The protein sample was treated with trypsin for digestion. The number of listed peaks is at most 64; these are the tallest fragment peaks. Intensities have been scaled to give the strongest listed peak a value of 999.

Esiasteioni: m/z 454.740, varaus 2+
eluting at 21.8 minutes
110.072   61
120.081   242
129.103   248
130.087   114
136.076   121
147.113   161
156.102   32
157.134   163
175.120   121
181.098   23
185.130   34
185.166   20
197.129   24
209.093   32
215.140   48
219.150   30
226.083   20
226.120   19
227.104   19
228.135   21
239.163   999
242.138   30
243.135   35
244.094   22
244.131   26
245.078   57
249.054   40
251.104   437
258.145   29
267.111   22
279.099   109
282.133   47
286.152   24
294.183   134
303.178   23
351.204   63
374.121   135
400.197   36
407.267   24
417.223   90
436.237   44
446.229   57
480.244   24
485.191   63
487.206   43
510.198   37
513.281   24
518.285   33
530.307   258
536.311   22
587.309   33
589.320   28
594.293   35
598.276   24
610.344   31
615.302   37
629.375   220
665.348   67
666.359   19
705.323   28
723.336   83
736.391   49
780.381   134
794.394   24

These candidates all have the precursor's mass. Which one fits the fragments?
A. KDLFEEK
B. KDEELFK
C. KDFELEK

The peptide is KDEELFK (B). Counting the matched b and y ions gives 4 for A, 8 for B and 5 for C.

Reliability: almost certain, 99%
Labelled peaks: 147.113 [y1 +K], 294.183 [y2 +F], 407.267 [y3 +L], 536.311 [y4 +E], 665.348 [y5 +E], 780.381 [y6 +D], 244.131 [b2 +KD], 615.302 [b5 +EEL], 129.103 [y1-H2O], 130.087 [y1-NH3], 226.120 [b2-H2O], 227.104 [b2-NH3], 485.191 [b4-NH3], 598.276 [b5-NH3], 587.309 [a5], 446.229 [p-NH3++], 374.121 [int DEE], 487.206 [int DEEL], 120.081 [immonium F]